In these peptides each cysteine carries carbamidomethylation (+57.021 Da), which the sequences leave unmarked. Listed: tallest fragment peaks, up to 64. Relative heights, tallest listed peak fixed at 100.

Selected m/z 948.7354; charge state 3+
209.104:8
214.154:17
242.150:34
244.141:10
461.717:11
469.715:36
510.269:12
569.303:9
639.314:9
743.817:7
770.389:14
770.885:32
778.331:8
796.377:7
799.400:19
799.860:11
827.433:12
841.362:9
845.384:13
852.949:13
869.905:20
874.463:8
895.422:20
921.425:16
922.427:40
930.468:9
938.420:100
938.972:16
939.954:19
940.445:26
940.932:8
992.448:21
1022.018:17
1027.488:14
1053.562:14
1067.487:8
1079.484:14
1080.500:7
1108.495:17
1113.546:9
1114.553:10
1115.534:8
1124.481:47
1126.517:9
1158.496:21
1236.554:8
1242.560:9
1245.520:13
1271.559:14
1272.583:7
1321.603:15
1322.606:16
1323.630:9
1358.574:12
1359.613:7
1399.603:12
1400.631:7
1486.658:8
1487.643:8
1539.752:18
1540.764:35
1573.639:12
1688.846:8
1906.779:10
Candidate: none found
Measured neutral mass: 2843.184 Da

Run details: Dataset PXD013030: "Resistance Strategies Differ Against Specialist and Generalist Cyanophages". Sample details: organism: Synechococcus; treatment: cyanophage infection. Protease: trypsin. Spectra from Q Exactive, fragmentation method HCD.